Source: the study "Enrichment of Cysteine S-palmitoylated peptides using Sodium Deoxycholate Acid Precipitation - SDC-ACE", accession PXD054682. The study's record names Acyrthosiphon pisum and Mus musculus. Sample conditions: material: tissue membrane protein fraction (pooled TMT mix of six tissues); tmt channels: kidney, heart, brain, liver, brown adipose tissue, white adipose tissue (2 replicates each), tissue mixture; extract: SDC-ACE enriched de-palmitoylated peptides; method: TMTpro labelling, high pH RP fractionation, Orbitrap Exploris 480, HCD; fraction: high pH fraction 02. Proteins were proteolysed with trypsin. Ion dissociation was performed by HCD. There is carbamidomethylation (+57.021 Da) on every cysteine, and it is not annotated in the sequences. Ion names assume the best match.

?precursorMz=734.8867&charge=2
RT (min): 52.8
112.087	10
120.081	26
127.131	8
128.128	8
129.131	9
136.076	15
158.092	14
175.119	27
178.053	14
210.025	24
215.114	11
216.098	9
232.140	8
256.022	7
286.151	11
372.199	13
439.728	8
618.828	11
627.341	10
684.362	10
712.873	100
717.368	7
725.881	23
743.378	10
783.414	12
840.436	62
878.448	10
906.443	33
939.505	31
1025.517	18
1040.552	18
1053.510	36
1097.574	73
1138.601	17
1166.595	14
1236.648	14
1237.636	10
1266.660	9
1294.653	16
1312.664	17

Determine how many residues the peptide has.
Number of residues: 14.

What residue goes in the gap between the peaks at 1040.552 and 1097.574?
Observed difference: 57.022. Matching residue: glycine (G). Residue mass: 57.021.

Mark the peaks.
175.119 (y_1), 232.140 (y_2), 783.414 (y_7), 840.436 (y_8), 939.505 (y_9), 1040.552 (y_10), 1097.574 (y_11), 627.341 (y_12++), 684.362 (y_13++), 216.098 (b_2), 372.199 (b_3), 743.378 (b_8), 906.443 (b_9), 1053.510 (b_10), 1166.595 (b_11), 1237.636 (b_12), 1294.653 (b_13), 158.092 (y_1-NH3), 215.114 (y_2-NH3), 286.151 (y_3-NH3), 1236.648 (y_12-NH3), 618.828 (y_12-NH3++), 878.448 (a_9), 1025.517 (a_10), 1138.601 (a_11), 1266.660 (a_13), 725.881 (parent-H2O++), 112.087 (imm(R-NH3)), 120.081 (imm(F)), 136.076 (imm(Y))

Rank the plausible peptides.
1. TNRGTVGGYFLAGR: 99%

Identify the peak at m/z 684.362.
m/z 684.362 is assigned as y_13++, that is, the last 13 residues (NRGTVGGYFLAGR), charge 2+.

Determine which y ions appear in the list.
y1, y2, y7, y8, y9, y10, y11, y12 and y13.

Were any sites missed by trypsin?
1 in total, after R3.

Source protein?
Sodium/glucose cotransporter 2 (Slc5a2, Q923I7, Mus musculus), residues 45 to 58 (other genes whose proteins hold it: 1).